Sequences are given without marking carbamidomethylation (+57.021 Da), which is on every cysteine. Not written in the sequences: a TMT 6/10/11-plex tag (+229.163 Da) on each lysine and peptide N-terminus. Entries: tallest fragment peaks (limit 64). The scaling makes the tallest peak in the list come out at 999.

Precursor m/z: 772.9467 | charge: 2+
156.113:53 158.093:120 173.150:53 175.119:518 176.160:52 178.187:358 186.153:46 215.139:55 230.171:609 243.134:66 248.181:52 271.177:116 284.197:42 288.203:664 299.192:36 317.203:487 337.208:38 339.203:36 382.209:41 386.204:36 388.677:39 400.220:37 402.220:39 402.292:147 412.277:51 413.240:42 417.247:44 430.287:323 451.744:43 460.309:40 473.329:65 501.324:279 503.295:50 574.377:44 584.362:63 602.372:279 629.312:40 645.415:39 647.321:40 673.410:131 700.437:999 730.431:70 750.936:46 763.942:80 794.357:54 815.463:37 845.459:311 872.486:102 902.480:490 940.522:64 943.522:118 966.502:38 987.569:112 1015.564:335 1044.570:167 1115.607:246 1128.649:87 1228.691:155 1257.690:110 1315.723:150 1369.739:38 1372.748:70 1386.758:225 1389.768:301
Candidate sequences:
1. SLATAGDGLIELR | 99%
Modified residues: only the fixed ones; Mass error: +1.0 ppm; Bond coverage: 12 of 12; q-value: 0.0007; Organism: Homo sapiens; Observed mass: 1543.879 Da; Order not shown by the fragments: none
Ion assignments: 158.093 [y1-NH3]; 175.119 [y1]; 215.139 [int(IE-CO)]; 230.171 [whole tag]; 243.134 [int(IE)]; 271.177 [y2-NH3]; 284.197 [int(GLI)]; 288.203 [y2]; 317.203 [b1]; 400.220 [y3-NH3]; 402.292 [a2]; 412.277 [b2-H2O]; 413.240 [int(GLIE)]; 417.247 [y3]; 430.287 [b2]; 473.329 [a3]; 501.324 [b3]; 574.377 [a4]; 584.362 [b4-H2O]; 602.372 [b4]; 645.415 [a5]; 673.410 [b5]; 700.437 [y6]; 730.431 [b6]; 763.942 [p-H2O^2+]; 815.463 [y7]; 845.459 [b7]; 872.486 [y8]; 902.480 [b8]; 943.522 [y9]; 987.569 [a9]; 1015.564 [b9]; 1044.570 [y10]; 1115.607 [y11]; 1128.649 [b10]; 1228.691 [y12]; 1257.690 [b11]

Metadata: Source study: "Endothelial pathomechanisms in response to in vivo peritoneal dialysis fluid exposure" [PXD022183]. Organism: Homo sapiens. Digestion: trypsin. How were the spectra acquired? On Q Exactive, using HCD.